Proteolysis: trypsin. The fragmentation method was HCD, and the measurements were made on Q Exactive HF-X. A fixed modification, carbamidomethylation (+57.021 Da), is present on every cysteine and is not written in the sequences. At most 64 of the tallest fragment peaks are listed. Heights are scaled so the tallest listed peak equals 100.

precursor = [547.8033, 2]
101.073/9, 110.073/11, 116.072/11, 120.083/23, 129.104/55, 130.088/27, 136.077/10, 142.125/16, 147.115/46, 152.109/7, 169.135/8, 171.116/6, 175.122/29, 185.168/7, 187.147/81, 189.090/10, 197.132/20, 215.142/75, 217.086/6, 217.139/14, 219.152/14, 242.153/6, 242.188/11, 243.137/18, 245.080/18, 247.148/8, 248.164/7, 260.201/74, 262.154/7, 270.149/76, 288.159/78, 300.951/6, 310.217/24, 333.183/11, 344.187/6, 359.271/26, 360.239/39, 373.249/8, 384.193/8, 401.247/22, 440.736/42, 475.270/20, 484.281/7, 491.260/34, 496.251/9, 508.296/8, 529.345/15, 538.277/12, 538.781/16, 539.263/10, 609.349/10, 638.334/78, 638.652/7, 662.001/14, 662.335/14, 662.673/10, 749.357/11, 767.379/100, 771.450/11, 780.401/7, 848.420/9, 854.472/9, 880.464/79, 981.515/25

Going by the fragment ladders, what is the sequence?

For precursor m/z 547.8033 and charge 2+: neutral mass 1093.592 Da.

Reading the y ions from the C-terminus, with water plus a proton (19.018) as the start:
y1 175.122: +156.104 = R
y3 360.239: +185.117 = a gap (could be G + K, in either order)
y4 475.270: +115.031 = D
y5 638.334: +163.064 = Y
y6 767.379: +129.045 = E
y7 880.464: +113.085 = L/I
y8 981.515: +101.051 = T
From the final y ion to the whole peptide (MH+): 113.08 = L/I

What the steps support is LTLEYD[185.117]R; they leave the rest open. I and L are not distinguished.

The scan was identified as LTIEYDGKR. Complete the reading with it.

- GK: calculated 185.116, observed 185.117
Its calculated mass is 1093.577 Da, and the precursor gives 1093.592.

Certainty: 85%
Other contenders: ITIEYDGKR, probability 10%
Ions assigned (top candidate):
136.08 → Y immonium
175.12 → y1
187.15 → a2
197.13 → b2-H2O
215.14 → b2
243.14 → int(IE)
310.22 → b3-H2O
344.19 → int(TIE)
360.24 → y3
384.19 → y6++
440.74 → y7++
475.27 → y4
491.26 → y8++
638.33 → y5
767.38 → y6
880.46 → y7
981.52 → y8